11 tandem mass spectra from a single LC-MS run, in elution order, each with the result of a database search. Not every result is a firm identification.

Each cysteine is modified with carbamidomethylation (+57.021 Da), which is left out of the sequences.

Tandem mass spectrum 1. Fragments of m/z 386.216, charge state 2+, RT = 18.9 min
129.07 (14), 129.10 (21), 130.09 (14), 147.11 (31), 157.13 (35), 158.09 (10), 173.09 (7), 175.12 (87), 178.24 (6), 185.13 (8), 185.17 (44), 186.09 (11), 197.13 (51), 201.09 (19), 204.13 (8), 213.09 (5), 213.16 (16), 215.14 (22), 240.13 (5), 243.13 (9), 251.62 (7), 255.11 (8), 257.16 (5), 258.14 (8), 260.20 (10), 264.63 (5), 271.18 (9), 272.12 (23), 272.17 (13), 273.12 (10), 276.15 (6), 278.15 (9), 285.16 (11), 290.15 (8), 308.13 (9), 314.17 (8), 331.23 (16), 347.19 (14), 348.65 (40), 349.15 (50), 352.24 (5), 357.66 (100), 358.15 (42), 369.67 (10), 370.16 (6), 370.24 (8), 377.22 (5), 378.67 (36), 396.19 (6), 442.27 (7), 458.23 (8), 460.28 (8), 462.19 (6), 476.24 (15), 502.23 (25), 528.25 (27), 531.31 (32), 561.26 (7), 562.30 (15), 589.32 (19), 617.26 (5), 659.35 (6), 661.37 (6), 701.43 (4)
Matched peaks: 147.11: y1 +K, 260.20: y2 +I, 331.23: y3 +A, 460.28: y4 +E, 197.13: b2 +PV, 129.10: y1-H2O, 130.09: y1-NH3
Peptide: PVDEAIK [fair]

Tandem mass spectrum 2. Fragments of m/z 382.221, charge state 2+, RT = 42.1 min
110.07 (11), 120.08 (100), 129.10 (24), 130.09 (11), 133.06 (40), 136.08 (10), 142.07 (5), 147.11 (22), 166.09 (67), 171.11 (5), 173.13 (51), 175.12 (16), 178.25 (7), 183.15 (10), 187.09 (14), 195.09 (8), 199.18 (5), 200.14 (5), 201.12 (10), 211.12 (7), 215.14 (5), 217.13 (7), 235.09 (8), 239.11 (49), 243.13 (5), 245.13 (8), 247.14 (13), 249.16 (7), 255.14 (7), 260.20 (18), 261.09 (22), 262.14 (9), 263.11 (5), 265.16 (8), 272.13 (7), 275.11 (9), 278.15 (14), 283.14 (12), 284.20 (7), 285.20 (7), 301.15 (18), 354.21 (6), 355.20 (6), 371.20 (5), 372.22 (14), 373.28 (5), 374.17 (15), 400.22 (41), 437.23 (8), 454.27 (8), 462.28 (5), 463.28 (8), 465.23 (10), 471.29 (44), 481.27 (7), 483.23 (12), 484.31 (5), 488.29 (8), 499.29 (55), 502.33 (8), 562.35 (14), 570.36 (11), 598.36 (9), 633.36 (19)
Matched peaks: 166.09: y1 +F, 265.16: y2 +V, 301.15: b3 +KGD, 400.22: b4 +V, 499.29: b5 +V, 598.36: b6 +V, 247.14: y2-H2O, 283.14: b3-H2O, 481.27: b5-H2O, 372.22: a4, 471.29: a5, 570.36: a6, 272.13: internal-GDV, 120.08: Imm-F
Peptide: KGDVVVF [good]

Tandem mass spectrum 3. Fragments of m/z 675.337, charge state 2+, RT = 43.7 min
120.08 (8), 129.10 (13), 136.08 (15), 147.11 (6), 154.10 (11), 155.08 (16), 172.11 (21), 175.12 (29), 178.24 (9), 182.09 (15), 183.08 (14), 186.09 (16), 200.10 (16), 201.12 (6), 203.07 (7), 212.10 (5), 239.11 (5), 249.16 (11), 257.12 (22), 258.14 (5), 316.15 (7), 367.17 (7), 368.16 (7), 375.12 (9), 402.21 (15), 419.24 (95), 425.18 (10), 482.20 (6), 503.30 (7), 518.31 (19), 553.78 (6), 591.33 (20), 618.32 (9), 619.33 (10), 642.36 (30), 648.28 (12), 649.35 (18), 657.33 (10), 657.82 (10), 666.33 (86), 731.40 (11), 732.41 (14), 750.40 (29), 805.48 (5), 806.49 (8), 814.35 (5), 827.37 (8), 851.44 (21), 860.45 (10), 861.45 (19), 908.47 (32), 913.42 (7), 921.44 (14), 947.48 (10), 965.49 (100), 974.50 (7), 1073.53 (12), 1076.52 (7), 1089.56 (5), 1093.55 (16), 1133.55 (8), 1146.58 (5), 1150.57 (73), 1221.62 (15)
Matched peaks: 175.12: y1 +R, 419.24: y3 +PF, 518.31: y4 +V, 649.35: y5 +M, 750.40: y6 +T, 851.44: y7 +T, 908.47: y8 +G, 965.49: y9 +G, 1093.55: y10 +Q, 1150.57: y11 +G, 200.10: b2 +QA, 257.12: b3 +G, 402.21: y3-NH3, 947.48: y9-H2O, 1076.52: y10-NH3, 1133.55: y11-NH3, 182.09: b2-H2O, 183.08: b2-NH3, 239.11: b3-H2O, 367.17: b4-H2O, 368.16: b4-NH3, 425.18: b5-NH3, 482.20: b6-NH3, 814.35: b9-H2O, 913.42: b10-H2O, 172.11: a2, 666.33: precursor-H2O++, 186.09: internal-GQ, 120.08: Imm-F
Peptide: QAGQGGTTMVPFR [firm]

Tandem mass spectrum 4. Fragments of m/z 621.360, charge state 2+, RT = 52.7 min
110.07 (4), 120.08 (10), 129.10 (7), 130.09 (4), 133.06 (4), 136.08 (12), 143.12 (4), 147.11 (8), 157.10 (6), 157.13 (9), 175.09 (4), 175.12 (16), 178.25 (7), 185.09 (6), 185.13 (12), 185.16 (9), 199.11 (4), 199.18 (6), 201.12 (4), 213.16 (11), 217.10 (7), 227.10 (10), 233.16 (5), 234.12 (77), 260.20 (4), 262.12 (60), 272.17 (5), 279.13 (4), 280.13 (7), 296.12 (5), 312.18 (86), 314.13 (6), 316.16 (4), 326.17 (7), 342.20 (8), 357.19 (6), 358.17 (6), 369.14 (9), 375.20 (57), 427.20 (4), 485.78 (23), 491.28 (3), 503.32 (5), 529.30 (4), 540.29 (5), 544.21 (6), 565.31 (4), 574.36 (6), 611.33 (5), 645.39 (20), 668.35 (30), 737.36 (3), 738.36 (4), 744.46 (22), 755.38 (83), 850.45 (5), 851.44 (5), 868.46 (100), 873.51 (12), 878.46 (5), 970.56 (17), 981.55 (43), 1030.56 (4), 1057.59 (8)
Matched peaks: 147.11: y1 +K, 260.20: y2 +L, 503.32: y5 +ATA, 574.36: y6 +A, 645.39: y7 +A, 744.46: y8 +V, 873.51: y9 +E, 970.56: y10 +P, 485.78: y10++, 1057.59: y11 +S, 529.30: y11++, 185.13: b2 +LA, 129.10: y1-H2O, 130.09: y1-NH3, 157.13: a2
Peptide: LASPEVAAATALK [firm]

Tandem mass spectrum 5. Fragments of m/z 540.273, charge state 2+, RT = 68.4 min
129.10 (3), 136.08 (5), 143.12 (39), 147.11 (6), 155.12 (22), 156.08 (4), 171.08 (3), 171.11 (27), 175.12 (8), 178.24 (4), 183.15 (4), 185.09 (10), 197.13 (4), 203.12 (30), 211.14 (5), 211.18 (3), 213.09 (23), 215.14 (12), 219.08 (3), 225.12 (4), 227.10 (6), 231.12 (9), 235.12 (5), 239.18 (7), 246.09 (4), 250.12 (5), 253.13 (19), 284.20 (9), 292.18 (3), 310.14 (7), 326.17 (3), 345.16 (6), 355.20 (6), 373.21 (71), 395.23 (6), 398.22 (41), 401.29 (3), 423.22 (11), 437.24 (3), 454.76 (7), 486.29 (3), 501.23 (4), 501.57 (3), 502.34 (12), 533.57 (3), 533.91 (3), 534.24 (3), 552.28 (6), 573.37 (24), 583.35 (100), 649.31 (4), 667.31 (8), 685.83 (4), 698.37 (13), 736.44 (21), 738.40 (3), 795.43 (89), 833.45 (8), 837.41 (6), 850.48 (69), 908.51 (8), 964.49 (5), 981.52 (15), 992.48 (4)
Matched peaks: 156.08: y1 +H, 253.13: y2 +P, 552.28: y5 +GLE, 667.31: y6 +D, 837.41: y8 +GL, 698.37: b7, 235.12: y2-H2O, 225.12: b2-H2O, 395.23: b4-H2O, 215.14: a2
Peptide: ELGLDGLEPH [good]

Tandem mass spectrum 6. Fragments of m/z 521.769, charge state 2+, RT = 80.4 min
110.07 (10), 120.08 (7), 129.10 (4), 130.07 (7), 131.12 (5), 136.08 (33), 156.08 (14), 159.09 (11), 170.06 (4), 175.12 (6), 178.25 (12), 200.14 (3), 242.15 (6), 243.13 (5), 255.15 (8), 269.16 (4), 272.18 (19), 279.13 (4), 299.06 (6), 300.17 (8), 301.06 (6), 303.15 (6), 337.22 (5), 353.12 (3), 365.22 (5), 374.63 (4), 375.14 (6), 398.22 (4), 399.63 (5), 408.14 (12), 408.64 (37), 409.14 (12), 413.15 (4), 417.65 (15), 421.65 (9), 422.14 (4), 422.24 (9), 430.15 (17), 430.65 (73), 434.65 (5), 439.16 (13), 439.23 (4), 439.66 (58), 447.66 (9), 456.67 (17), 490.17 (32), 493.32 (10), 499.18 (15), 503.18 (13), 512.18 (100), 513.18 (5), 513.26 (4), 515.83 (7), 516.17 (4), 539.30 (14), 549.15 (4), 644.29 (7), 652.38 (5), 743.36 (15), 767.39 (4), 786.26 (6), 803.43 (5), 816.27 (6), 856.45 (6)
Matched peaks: 175.12: y1 +R, 272.18: y2 +P, 743.36: y6, 856.45: y7 +L, 300.17: b2 +WL, 255.15: y2-NH3, 513.26: precursor-NH3++, 159.09: Imm-W
Peptide: WLQDLDPR [tentative]

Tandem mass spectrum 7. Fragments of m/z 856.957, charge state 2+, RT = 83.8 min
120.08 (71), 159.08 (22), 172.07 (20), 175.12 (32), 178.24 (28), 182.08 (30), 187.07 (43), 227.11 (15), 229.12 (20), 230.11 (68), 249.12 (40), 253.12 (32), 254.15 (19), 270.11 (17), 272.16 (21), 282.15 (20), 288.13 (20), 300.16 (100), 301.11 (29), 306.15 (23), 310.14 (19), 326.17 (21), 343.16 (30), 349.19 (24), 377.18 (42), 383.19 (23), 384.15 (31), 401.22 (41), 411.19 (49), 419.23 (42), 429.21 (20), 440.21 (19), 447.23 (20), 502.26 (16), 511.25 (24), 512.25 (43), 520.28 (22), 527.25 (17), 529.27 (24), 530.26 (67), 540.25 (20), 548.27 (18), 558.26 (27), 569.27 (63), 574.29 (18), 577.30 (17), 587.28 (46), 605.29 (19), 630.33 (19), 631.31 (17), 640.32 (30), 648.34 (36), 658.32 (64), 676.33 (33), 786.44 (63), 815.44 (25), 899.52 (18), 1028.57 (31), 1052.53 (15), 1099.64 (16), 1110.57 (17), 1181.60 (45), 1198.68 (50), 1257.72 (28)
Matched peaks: 786.44: y7, 899.52: y8 +L, 1028.57: y9 +E, 1198.68: y11 +GI, 172.07: b2 +NG, 301.11: b3 +E, 384.15: b4-H2O
Peptide: NGETIGIELPNSVELK [good]

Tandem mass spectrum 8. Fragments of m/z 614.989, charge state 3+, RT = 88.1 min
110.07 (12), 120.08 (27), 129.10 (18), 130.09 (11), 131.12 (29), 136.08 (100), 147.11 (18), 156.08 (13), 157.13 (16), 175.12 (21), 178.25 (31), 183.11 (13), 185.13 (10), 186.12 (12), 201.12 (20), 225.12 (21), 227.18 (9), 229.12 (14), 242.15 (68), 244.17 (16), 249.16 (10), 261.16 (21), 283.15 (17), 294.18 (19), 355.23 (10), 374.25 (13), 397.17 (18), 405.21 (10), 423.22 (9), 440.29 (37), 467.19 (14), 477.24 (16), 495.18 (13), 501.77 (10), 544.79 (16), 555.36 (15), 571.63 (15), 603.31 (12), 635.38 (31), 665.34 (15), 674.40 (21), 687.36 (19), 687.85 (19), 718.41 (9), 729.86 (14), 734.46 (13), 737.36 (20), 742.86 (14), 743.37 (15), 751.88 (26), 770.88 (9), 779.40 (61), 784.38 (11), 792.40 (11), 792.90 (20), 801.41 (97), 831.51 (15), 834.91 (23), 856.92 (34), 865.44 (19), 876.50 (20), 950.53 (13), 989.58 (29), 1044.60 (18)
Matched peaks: 147.11: y1 +K, 440.29: y4 +PPV, 687.36: y13++, 751.88: y14++ +E, 801.41: y15++ +V, 865.44: y16++ +Q, 242.15: b2 +LQ, 129.10: y1-H2O, 130.09: y1-NH3, 742.86: y14-H2O++, 743.37: y14-NH3++, 792.40: y15-H2O++, 792.90: y15-NH3++, 856.92: y16-NH3++, 225.12: b2-NH3, 294.18: internal-PPV, 687.85: y13++ 13C
Peptide: LQVEGLDIAVTPEPPVK, carrying a calcium ion in place of two protons (+37.947 Da) at an undetermined site [tentative]

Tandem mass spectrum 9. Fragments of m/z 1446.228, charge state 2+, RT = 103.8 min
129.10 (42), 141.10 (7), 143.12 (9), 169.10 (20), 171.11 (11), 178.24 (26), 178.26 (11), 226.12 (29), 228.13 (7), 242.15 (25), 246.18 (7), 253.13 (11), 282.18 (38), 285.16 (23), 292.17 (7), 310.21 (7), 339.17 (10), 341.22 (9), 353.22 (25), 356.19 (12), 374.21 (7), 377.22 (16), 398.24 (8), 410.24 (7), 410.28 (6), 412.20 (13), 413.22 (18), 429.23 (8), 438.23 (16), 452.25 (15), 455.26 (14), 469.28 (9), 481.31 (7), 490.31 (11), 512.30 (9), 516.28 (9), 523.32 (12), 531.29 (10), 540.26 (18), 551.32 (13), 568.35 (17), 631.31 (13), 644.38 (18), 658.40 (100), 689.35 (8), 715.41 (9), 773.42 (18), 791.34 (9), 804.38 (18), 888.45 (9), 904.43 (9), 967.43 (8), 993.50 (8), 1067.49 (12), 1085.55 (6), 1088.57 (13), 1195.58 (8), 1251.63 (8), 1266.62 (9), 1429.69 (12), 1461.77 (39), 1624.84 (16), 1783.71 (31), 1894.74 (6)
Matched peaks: 246.18: y2 +VK, 377.22: y3 +M, 490.31: y4 +L, 658.40: y6 +PA, 773.42: y7 +D, 888.45: y8 +D, 1088.57: y10 +SI, 1251.63: y11 +Y, 1461.77: y13 +PL, 1624.84: y14 +Y, 531.29: b5, 644.38: b6 +I, 715.41: b7 +A, 993.50: b9 +YD, 1266.62: b11 +CI, 1429.69: b12 +Y, 129.10: y1-H2O, 282.18: internal-PAI, 353.22: internal-PAIA, 374.21: internal-IYP, 413.22: internal-PALM, 516.28: internal-PAIAY, 631.31: internal-PAIAYD, 689.35: internal-PLYSID
Peptide: AYKPAIAYDCIYPLYSIDDPALMVK with an M+1 precursor [firm]

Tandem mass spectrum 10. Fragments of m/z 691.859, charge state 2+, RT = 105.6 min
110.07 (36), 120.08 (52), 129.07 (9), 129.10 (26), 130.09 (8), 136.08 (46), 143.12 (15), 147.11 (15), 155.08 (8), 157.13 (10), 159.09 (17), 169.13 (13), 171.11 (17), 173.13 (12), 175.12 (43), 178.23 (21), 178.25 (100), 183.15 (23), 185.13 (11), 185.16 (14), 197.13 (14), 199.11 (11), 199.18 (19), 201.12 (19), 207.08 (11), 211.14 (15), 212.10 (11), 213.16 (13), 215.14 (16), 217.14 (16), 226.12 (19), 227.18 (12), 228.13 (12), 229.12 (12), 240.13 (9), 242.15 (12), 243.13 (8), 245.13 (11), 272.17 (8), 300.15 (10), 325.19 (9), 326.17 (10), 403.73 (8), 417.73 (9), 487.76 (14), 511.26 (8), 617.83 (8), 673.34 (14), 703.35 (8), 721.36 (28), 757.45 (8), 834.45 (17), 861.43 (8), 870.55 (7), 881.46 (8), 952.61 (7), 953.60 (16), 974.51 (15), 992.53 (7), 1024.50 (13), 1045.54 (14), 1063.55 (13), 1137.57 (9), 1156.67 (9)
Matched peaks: 207.08: y2 +GM, 171.11: b2 +GL, 721.36: b7, 834.45: b8 +I, 417.73: b8++, 1063.55: b11 +ASA, 703.35: b7-H2O, 974.51: b10-H2O, 487.76: b10-H2O++, 1045.54: b11-H2O, 143.12: a2, 110.07: Imm-H
Peptide: GLHNLDAIASALGM [good]

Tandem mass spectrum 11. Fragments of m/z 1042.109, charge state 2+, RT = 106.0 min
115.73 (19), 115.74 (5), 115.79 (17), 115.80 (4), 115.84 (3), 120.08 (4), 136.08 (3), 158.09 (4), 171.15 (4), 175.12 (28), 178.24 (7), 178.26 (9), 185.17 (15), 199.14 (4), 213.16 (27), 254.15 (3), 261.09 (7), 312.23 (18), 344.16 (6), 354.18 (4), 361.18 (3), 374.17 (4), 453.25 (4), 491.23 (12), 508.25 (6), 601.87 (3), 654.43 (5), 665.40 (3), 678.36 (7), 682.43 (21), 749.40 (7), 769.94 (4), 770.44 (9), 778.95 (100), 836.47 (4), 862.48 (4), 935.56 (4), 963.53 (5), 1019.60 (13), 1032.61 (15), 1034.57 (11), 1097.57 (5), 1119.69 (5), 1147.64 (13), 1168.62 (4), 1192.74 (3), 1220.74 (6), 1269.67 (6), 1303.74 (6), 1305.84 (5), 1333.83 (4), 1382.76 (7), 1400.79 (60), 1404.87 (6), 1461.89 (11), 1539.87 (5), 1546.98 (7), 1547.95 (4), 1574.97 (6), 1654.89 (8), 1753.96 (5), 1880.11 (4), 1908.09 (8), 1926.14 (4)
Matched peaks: 175.12: y1 +R, 361.18: y3 +GE, 508.25: y4 +F, 678.36: y6 +GI, 749.40: y7 +A, 862.48: y8 +I, 963.53: y9 +T, 1034.57: y10 +A, 1147.64: y11 +L, 1303.74: y13 +GV, 1400.79: y14 +P, 778.95: y15++ +R, 836.47: y16++ +D, 213.16: b2 +LV, 312.23: b3 +V, 682.43: b6 +VDR, 935.56: b9 +PGV, 1119.69: b11 +LA, 1220.74: b12 +T, 1333.83: b13 +I, 1404.87: b14 +A, 1461.89: b15 +G, 1574.97: b16 +I, 1908.09: b19 +FGE, 158.09: y1-NH3, 344.16: y3-NH3, 491.23: y4-NH3, 1539.87: y15-NH3, 769.94: y15-H2O++, 770.44: y15-NH3++, 1654.89: y16-NH3, 1753.96: y17-NH3, 665.40: b6-NH3, 601.87: b12-H2O++, 185.17: a2, 654.43: a6, 1192.74: a12, 1880.11: a19, 1032.61: precursor-H2O++, 171.15: internal-VV-CO, 199.14: internal-VV, 254.15: internal-PGV, 120.08: Imm-F
Peptide: LVVVDRPGVLATIAGIFGER with an M+1 precursor [firm]

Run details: Derived from Moorella thermoacetica ATCC 39073. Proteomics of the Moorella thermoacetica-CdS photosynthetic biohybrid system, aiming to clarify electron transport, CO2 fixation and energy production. The protease used was trypsin. The peptide ions were fragmented by HCD; the mass spectrometer was Orbitrap Fusion Lumos.